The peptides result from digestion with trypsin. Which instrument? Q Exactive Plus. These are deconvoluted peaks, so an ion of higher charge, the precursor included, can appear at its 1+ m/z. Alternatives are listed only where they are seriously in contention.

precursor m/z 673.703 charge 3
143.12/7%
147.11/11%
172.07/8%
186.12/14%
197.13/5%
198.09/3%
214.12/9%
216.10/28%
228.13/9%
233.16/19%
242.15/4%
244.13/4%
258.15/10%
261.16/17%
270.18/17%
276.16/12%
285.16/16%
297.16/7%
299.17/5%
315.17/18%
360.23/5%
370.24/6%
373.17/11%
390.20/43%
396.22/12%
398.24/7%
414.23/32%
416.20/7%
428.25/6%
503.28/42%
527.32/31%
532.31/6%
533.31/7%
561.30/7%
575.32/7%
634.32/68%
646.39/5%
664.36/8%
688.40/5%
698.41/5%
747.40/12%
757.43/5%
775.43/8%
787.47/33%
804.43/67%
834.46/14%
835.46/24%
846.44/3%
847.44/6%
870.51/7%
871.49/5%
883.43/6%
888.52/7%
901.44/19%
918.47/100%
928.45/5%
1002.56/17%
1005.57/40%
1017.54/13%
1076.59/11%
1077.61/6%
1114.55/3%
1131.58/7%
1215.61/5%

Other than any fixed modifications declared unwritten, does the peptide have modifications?
None to report.

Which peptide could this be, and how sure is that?
ADKVIFITNVNGLMLNEK 99%

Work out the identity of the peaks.
918.47 y8 | 634.32 y5 | 804.43 y7 | 390.20 y3 | 503.28 y4 | 787.47 b7 | 414.23 b4 | 527.32 b5 | 216.10 int TN | 901.44 y8-NH3 | 233.16 int IF-CO | 315.17 b3 | 1002.56 b9 | 261.16 int IF | 285.16 int NGL | 186.12 int NV-CO | 1017.54 y9 | 276.16 y2 | 747.40 y6 | 396.22 b4-H2O | 147.11 y1 | 373.17 y3-NH3 | 258.15 y2-H2O | 228.13 int LN | 214.12 int NV | 664.36 y12-H2O 2+ | 172.07 int NG | 1131.58 y10 | 888.52 b8 | 870.51 b8-H2O | 297.16 b3-H2O | 416.20 int NGLM | 428.25 int ITNV | 1215.61 y11-NH3 | 871.49 b8-NH3 | 360.23 int VIF | 244.13 int DK | 1114.55 y10-NH3 | 198.09 int TN-H2O

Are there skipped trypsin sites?
1 missed: after K3.

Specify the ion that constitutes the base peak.
The m/z 918.47 peak is y8, meaning the last 8 residues (NGLMLNEK), charge 1+.

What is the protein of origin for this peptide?
Putative [LysW]-aminoadipate/[LysW]-glutamate kinase (argB, A0A060HQX8), residues 185 to 202.

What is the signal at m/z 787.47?
That's b7 at m/z 787.47, in other words the first 7 residues (ADKVIFI), charge 1+.